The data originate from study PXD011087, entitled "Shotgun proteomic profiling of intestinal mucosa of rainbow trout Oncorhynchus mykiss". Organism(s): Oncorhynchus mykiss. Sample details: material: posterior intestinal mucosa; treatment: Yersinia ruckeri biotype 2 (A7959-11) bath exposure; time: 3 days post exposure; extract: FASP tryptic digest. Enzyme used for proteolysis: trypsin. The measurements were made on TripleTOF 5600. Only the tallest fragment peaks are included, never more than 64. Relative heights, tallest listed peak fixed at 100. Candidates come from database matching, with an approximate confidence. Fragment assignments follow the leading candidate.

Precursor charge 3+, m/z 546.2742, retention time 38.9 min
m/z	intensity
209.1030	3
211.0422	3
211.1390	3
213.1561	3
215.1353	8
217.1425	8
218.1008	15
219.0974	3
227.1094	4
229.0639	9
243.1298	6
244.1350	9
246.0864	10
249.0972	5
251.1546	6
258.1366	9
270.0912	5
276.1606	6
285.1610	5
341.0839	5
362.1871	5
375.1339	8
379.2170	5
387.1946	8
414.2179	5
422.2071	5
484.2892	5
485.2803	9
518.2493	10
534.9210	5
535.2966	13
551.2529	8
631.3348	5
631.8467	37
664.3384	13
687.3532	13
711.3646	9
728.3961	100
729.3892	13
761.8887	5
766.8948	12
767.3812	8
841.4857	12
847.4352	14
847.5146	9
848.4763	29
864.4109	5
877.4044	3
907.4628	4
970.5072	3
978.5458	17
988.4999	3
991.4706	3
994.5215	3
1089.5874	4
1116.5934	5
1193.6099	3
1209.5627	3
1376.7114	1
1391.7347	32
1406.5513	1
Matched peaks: 229.0639 b2-NH3+ | 246.0864 b2+ | 276.1606 y2+ | 375.1339 b3+ | 387.1946 y3-NH3+ | 518.2493 y4+ | 631.3348 y5+ | 631.8467 y11++ | 687.3532 y12-H2O++ | 711.3646 y6-NH3+ | 728.3961 y6+ | 761.8887 y13++ | 841.4857 y7+ | 978.5458 y8+ | 1089.5874 y9-NH3+ | 1391.7347 y12+
Suggested sequence: NMEGVQHLPLNQEK
Certainty: high
Other candidates: nothing close
Calculated mass: 1635.8039 Da
Intensity explained: 49%
Backbone bonds with an ion: 9 of 13
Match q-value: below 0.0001
Observed mass: 1635.801 Da